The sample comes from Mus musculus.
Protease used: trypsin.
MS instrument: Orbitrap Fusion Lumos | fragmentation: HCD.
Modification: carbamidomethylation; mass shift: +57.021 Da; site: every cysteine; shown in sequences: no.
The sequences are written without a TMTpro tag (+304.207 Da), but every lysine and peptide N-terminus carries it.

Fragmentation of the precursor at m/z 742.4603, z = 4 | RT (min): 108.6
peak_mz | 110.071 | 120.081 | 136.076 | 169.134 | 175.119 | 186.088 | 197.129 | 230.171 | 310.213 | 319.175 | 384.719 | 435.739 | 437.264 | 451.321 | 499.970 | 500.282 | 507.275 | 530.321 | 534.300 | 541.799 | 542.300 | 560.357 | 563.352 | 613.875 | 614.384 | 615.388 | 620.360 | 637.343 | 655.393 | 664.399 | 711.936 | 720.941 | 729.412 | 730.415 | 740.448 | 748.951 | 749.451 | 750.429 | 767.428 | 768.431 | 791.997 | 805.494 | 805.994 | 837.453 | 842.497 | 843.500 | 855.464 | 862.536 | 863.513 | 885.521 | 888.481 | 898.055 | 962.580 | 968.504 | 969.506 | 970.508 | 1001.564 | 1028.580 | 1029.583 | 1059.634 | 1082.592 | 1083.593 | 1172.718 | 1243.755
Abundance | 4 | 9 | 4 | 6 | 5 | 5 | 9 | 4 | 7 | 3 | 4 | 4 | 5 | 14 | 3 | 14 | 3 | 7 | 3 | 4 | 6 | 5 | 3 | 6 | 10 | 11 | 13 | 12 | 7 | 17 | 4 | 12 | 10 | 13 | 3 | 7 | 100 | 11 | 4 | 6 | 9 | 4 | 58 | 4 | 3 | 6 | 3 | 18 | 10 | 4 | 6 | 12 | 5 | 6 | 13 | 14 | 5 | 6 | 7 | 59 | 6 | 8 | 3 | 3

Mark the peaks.
* 110.07 = immonium H
* 169.13 = internal-PV-CO
* 175.12 = y1
* 197.13 = internal-PV
* 310.21 = internal-IPV
* 319.18 = y5^2
* 500.28 = y4
* 530.32 = y9^2
* 560.36 = internal-PVIIH
* 563.35 = b4^2
* 613.88 = b5^2
* 637.34 = y5
* 655.39 = b6-H2O^2
* 664.40 = b6^2
* 711.94 = b7-H2O^2
* 720.94 = b7^2
* 740.45 = b8-H2O^2
* 749.45 = b8^2
* 750.43 = y6
* 805.99 = b9^2
* 862.54 = b10^2
* 863.51 = y7
* 898.06 = b11^2
* 962.58 = y8
* 1059.63 = y9
* 1172.72 = y10
* 1243.76 = y11

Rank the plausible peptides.
KWTTTTLGLLAIPVIIHPIDR
ID confidence: 99%
Alternatives: nothing close
Likely interfering peptide: DSIFSNLIGQLDYK, charge 3, m/z 741.09; its peaks: y1 451.32, b2 507.28, y2 614.38, b3 620.36, y3 729.41, b4 767.43, y4 842.50, b6 968.50